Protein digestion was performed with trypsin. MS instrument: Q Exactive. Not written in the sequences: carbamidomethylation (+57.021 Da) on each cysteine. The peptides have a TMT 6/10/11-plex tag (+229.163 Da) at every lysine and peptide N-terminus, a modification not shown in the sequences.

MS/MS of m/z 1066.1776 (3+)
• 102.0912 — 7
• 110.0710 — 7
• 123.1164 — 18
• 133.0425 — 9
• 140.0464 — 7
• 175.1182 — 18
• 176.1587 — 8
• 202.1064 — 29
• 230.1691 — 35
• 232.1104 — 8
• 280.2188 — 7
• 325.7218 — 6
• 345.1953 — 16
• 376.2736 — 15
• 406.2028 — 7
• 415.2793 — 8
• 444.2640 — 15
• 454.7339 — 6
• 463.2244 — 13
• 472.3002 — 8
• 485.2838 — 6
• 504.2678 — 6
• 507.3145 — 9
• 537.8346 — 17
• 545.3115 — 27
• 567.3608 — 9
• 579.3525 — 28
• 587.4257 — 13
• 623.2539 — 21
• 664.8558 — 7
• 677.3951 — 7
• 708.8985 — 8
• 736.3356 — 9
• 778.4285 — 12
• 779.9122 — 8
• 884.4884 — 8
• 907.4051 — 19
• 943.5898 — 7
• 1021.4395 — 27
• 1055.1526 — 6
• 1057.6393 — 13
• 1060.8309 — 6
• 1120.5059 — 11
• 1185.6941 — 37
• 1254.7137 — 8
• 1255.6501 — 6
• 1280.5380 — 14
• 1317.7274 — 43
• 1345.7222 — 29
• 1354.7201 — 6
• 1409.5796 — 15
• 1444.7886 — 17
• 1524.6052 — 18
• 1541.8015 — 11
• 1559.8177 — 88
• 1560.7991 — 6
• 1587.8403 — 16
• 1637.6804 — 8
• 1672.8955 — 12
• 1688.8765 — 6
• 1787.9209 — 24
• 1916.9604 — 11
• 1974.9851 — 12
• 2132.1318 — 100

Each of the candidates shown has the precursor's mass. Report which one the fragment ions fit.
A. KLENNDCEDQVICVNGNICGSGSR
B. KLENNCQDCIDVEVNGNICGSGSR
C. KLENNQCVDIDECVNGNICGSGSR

Best fit: C
Count of matched b and y ions: 15 for A, 14 for B and 24 for C.

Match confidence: 0.99
Peak labels:
* 133.0425 = imm. C(cam)
* 175.1182 = y1
* 230.1691 = cleaved tag
* 406.2028 = y4
* 415.2793 = b3 2+
* 463.2244 = y5
* 472.3002 = b4 2+
* 587.4257 = b1
* 623.2539 = y6
* 664.8558 = b7-NH3 2+
* 736.3356 = y7
* 907.4051 = y9
* 943.5898 = b4
* 1021.4395 = y10
* 1057.6393 = b5
* 1120.5059 = y11
* 1185.6941 = b6
* 1280.5380 = y12
* 1317.7274 = a7
* 1345.7222 = b7
* 1409.5796 = y13
* 1444.7886 = b8
* 1524.6052 = y14
* 1541.8015 = b9-H2O
* 1559.8177 = b9
* 1637.6804 = y15
* 1672.8955 = b10
* 1787.9209 = b11
* 1916.9604 = b12